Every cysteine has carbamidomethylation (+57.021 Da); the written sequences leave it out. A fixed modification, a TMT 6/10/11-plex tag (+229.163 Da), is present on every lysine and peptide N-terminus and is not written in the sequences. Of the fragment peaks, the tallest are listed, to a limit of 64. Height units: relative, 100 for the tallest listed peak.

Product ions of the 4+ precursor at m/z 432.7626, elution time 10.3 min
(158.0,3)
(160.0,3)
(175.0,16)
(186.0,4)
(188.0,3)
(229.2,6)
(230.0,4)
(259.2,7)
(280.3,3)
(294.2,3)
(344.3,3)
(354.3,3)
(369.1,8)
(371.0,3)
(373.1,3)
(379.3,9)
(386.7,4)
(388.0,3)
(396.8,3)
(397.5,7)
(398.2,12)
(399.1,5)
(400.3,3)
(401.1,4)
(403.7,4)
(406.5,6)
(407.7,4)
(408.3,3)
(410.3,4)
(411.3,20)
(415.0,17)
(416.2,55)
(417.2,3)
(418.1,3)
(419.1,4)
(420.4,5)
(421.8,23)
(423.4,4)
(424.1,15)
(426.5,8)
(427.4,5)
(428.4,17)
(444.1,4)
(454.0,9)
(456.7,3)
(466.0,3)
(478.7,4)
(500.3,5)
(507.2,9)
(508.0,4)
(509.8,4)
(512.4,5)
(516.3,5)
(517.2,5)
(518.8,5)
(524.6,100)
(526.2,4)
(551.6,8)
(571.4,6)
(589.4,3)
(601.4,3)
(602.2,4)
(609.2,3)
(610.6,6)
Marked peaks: y1 175.0, y3 369.1, b9+++ 454.0, prec-H2O++++ 428.4
Peptide candidates:
1) KQGGTTATRPPR: confident, 99%
Modifications: only the fixed ones
Calculated monoisotopic mass: 1727.0208 Da
Explained intensity: 10%
Bonds covered: 2 of 11
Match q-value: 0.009
From protein: Voltage-dependent L-type calcium channel subunit alpha-1C (Cacna1c, Q01815)
Order taken from the database: K1-R9

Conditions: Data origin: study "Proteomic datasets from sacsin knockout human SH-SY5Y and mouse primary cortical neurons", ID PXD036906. Derived from Mus musculus. Protease used: trypsin. Spectra were acquired by CID fragmentation. Fragments were measured at unit resolution, so match them within 0.5 m/z.